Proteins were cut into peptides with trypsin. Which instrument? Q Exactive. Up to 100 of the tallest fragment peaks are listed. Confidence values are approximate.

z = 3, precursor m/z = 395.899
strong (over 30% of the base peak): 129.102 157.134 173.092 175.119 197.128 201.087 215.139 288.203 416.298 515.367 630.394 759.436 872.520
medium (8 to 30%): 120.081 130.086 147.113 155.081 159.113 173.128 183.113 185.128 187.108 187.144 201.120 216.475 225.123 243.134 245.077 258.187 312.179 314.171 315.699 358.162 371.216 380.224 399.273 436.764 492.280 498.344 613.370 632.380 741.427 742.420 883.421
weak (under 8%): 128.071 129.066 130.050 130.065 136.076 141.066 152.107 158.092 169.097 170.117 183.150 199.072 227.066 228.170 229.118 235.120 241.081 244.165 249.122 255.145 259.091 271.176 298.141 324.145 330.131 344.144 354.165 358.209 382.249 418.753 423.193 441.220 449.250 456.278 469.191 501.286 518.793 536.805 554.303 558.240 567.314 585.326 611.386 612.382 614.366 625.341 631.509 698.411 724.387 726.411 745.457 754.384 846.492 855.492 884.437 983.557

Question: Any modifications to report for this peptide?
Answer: No, none to report.

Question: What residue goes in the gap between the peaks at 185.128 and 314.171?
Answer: Gap of 129.043 observed, consistent with residue mass 129.043 for glutamate (E).

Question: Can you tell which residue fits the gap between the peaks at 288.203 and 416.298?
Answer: Gap: 128.095 | Match: lysine (K) | Residue mass: 128.095

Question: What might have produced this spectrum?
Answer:
1. IAELEDVKIR - 99%

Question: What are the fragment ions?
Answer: y1 (175.119), y2 (288.203), y3 (416.298), y4 (515.367), y4++ (258.187), y5 (630.394), y5++ (315.699), y6 (759.436), y6++ (380.224), y7 (872.520), y7++ (436.764), y8++ (501.286), y9++ (536.805), b2 (185.128), b3 (314.171), y1-NH3 (158.092), y2-NH3 (271.176), y3-NH3 (399.273), y4-NH3 (498.344), y5-H2O (612.382), y5-NH3 (613.370), y6-H2O (741.427), y6-H2O++ (371.216), y7-NH3 (855.492), y8-H2O (983.557), y8-H2O++ (492.280), a2 (157.134), AE-CO internal (173.092), AE internal (201.087), EL-CO internal (215.139), EL-H2O internal (225.123), ED-H2O internal (227.066), VK internal (228.170), EL internal (243.134), ED internal (245.077), EDV internal (344.144), LED internal (358.162)